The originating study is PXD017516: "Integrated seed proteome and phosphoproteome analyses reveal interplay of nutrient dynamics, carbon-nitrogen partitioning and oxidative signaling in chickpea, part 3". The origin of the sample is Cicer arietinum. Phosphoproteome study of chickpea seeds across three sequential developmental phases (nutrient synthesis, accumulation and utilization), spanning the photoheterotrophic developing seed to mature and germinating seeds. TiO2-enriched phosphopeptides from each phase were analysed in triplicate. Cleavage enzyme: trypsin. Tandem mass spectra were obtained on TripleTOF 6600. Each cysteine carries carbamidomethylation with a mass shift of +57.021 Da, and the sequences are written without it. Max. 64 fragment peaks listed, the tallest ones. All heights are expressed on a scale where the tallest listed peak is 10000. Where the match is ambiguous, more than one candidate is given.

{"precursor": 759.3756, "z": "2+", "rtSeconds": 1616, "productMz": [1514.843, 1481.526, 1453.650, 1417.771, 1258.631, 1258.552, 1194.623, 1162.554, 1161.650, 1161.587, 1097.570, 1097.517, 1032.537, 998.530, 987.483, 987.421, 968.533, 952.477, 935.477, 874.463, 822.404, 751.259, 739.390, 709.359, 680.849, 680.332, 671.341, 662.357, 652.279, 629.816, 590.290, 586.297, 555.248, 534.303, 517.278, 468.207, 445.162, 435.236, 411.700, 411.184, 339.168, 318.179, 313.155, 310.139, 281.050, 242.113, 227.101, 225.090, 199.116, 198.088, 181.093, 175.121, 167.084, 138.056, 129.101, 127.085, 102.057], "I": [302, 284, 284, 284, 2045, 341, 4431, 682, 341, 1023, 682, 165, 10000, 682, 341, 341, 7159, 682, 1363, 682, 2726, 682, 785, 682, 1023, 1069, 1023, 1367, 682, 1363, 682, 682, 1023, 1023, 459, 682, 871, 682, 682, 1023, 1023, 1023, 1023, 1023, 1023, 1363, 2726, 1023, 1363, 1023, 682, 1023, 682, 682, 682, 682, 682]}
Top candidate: ASTPEPLCQVM(ox)LR (prob. 0.99)
Calculated mass: 1516.7378 Da; Precursor mass error: -0.7 ppm; Explained intensity: 64%; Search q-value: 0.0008
Explained peaks: {"y1 +R": 175.12, "y3 +M(ox)L": 435.24, "y4 +V": 534.30, "y5 +Q": 662.36, "y6 +C": 822.40, "y6++": 411.70, "y7 +L": 935.48, "y8 +P": 1032.54, "y9 +E": 1161.59, "y10 +P": 1258.63, "y10++": 629.82, "y11++ +T": 680.33, "y4-NH3": 517.28, "y8-CH4SO": 968.53, "y9-CH4SO": 1097.57, "y10-CH4SO": 1194.62, "y11-H2O++": 671.34, "b3-H2O": 242.11, "b4-H2O": 339.17, "b5-H2O": 468.21, "internal-PE": 227.10}